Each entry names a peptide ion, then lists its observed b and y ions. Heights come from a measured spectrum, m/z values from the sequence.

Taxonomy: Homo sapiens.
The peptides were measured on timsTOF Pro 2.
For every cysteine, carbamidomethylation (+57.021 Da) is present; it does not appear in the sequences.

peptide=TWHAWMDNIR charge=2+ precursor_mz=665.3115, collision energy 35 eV
- 288.134 184 = b2
- 288.203 326 = y2
- 402.246 235 = y3
- 425.193 810 = b3
- 496.230 219 = b4
- 517.273 331 = y4
- 648.313 642 = y5
- 682.310 265 = b5
- 834.393 693 = y6
- 905.430 999 = y7
- 928.377 148 = b7
- 1042.420 112 = b8
- 1042.489 892 = y8
- 1228.568 56 = y9

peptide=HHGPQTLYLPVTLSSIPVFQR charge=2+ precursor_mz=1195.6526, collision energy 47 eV
- 275.125 869 = b2
- 429.199 434 = b4
- 646.367 188 = y5
- 933.515 709 = y8
- 934.453 999 = b8
- 1343.768 652 = y12
- 1456.852 145 = y13

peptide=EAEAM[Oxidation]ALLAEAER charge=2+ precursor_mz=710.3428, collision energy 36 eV
- 330.130 154 = b3
- 375.199 692 = y3
- 401.167 602 = b4
- 504.241 704 = y4
- 575.278 640 = y5
- 619.239 461 = b6
- 688.362 999 = y6
- 732.323 141 = b7
- 801.446 730 = y7
- 872.484 371 = y8
- 1019.519 128 = y9
- 1090.556 653 = y10

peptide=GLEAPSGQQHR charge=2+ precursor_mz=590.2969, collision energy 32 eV
- 300.155 999 = b3
- 440.236 476 = y3
- 568.295 460 = y4
- 625.316 317 = y5
- 712.349 840 = y6
- 809.401 904 = y7
- 880.438 428 = y8
- 1009.481 809 = y9

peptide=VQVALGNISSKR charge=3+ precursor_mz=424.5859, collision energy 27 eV
- 228.134 558 = b2
- 381.217 661 = y7²⁺
- 390.246 260 = y3
- 437.759 623 = y8²⁺
- 473.277 960 = y9²⁺
- 477.278 467 = y4
- 522.812 649 = y10²⁺
- 704.405 571 = y6
- 761.426 999 = y7
- 874.510 298 = y8

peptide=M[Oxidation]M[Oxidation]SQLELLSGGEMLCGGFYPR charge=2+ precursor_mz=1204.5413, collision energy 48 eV
- 272.172 434 = y2
- 295.078 999 = b2
- 382.110 462 = b3
- 435.235 264 = y3
- 510.169 377 = b4
- 582.303 320 = y4
- 623.253 688 = b5
- 696.346 519 = y6
- 752.295 122 = b6
- 856.377 94 = y7
- 865.379 94 = b7
- 978.463 368 = b8
- 1065.495 405 = b9
- 1100.502 254 = y9
- 1343.587 264 = y12
- 1430.619 471 = y13
- 1439.621 226 = b13
- 1543.703 189 = y14
- 1656.787 603 = y15

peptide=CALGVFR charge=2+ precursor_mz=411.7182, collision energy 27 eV
- 232.075 520 = b2
- 322.187 248 = y2
- 345.159 471 = b3
- 421.256 281 = y3
- 478.277 966 = y4
- 591.361 999 = y5
- 662.398 933 = y6

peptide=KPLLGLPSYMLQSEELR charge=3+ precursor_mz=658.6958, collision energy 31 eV
- 417.246 135 = y3
- 437.735 303 = y7²⁺
- 546.288 297 = y4
- 550.812 258 = b10²⁺
- 607.354 187 = b11²⁺
- 622.429 142 = b6
- 633.320 999 = y5
- 676.829 664 = y11²⁺
- 714.900 71 = b13²⁺
- 761.379 64 = y6
- 761.882 322 = y13²⁺
- 806.513 161 = b8
- 874.463 303 = y7
- 969.577 271 = b9
- 1005.503 271 = y8
- 1100.617 90 = b10
- 1213.701 316 = b11

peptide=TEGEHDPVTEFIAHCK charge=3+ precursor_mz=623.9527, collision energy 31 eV
- 307.143 456 = y2
- 314.665 467 = y5²⁺
- 335.127 597 = b6²⁺
- 417.162 532 = b4
- 444.202 261 = y3
- 483.712 999 = b9²⁺
- 515.240 152 = y4
- 548.233 771 = b10²⁺
- 554.221 304 = b5
- 628.324 152 = y5
- 669.247 130 = b6
- 727.348 119 = y12²⁺
- 766.300 966 = b7
- 775.392 119 = y6
- 865.369 717 = b8
- 904.435 315 = y7
- 966.416 141 = b9

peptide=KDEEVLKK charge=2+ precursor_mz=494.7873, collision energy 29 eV
- 244.129 254 = b2
- 275.208 320 = y2
- 373.172 189 = b3
- 388.292 556 = y3
- 487.360 537 = y4
- 502.214 94 = b4
- 601.283 547 = b5
- 616.403 726 = y5
- 714.367 575 = b6
- 745.445 509 = y6
- 842.462 94 = b7
- 860.472 999 = y7